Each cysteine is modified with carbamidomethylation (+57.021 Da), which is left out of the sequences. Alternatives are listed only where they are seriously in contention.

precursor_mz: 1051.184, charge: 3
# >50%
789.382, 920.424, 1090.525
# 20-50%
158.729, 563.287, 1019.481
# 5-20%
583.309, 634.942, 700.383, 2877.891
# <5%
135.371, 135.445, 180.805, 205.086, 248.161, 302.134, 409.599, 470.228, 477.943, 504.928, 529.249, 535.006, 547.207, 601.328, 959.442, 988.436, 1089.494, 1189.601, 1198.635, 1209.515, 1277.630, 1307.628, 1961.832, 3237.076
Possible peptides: {"TAELSVVSTSVISEQSEQSVAVMPEPSMTK": 0.90}
Mods: none | Formula: C132H223N33O51S2 | Monoisotopic mass: 3150.5312 Da | Explained intensity: 73% | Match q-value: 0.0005 | From protein: Protein SON (SON, P18583) | Location: 211-240 | Organism: Homo sapiens | Neutral mass: 3150.530 Da
Peak assignments: 248.161 -> y2; 563.287 -> y5; 789.382 -> y7; 920.424 -> y8; 1019.481 -> y9; 1090.525 -> y10; 1189.601 -> y11; 302.134 -> b3; 601.328 -> b6; 700.383 -> b7; 583.309 -> b6-H2O

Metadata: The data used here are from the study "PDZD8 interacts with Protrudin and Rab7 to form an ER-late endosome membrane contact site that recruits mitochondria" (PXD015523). Organism(s): Homo sapiens. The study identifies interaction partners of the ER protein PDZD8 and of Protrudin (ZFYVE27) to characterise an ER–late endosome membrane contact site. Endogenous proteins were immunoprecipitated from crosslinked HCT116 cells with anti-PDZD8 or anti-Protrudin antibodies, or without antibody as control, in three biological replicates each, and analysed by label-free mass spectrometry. DSP-crosslinked HCT116 lysates; antibody pull-down on protein G magnetic beads, on-column trypsin digestion, C18 StageTips; 50 cm PepMap column, 140 min gradient, Q Exactive Plus, data-dependent top-10 HCD; MaxQuant/Andromeda peak lists. Experimental condition: strain: HCT116; material: cells; treatment: DSP crosslinking; extract: immunoprecipitation, on-bead tryptic digest. Digested with trypsin. Instrument = Q Exactive Plus. Processing: isotope clusters collapsed and converted to charge 1; other peaks left as measured.